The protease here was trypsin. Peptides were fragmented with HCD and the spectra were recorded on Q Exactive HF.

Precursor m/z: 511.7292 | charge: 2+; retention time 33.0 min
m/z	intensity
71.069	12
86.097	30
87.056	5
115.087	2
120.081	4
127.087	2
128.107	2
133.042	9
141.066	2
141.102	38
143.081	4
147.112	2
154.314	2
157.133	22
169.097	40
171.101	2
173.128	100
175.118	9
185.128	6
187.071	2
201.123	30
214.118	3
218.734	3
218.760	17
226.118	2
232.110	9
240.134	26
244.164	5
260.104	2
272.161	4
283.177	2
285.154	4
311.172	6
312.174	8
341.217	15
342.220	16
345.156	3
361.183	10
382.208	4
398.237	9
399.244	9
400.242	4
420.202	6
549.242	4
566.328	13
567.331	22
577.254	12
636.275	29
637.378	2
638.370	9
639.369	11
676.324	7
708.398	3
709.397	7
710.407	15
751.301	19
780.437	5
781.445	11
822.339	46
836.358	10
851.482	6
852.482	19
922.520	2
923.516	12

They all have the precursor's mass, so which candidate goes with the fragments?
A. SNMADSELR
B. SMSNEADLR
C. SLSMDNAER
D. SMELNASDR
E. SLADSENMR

SLADSENMR, choice E.

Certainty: very likely
Labelled peaks:
y1+ 175.118
y3+ 420.202
y4+ 549.242
y5+ 636.275
y6+ 751.301
y7+ 822.339
b2+ 201.123
b3+ 272.161
a2+ 173.128
a3+ 244.164
imm(L/I) 86.097
imm(N) 87.056
Likely co-fragmented peptide: AIC[Carbamidomethyl]VTDGER/2 at m/z 510.74, with b2+ 185.128, b3+ 345.156, y3+ 361.183, y5+ 577.254, y6+ 676.324, y7+ 836.358